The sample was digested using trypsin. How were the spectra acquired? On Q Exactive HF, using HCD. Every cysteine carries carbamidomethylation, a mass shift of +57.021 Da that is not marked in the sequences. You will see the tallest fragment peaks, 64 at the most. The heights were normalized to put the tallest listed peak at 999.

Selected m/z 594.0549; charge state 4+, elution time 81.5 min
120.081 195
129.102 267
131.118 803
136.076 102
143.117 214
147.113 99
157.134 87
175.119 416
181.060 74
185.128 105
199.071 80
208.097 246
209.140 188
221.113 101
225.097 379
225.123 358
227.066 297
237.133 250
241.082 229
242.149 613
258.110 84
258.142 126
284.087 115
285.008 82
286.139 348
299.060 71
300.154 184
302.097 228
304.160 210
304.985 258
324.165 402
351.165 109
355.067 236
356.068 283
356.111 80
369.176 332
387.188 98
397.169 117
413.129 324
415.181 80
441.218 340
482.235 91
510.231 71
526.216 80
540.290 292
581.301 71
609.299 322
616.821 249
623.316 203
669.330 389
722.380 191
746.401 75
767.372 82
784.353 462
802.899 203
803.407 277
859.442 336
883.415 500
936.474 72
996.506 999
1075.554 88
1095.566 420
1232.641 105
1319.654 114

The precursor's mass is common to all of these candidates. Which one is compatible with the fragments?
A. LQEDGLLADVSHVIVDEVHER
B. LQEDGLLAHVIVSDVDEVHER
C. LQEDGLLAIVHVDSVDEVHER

Answer: A, LQEDGLLADVSHVIVDEVHER. Matched ions (b and y): 17 for A, 12 for B and 12 for C.

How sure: confident, 99%
Peak annotations:
int. LA-28	157.13
y1	175.12
int. LA	185.13
int. HV-28	209.14
y3^2	221.11
int. SH	225.10
b2-17	225.12
int. HV	237.13
b2	242.15
int. EDG-18	284.09
int. DGL	286.14
int. LAD	300.15
int. EDG	302.10
y2	304.16
int. VSH	324.17
int. EDGL	415.18
y3	441.22
b5-17	526.22
y4	540.29
y10^2	616.82
y5	669.33
y13^2	767.37
y6	784.35
y14^2	802.90
y14^2 13C	803.41
y15^2	859.44
y7	883.42
y8	996.51
y9	1095.57
y10	1232.64
y11	1319.65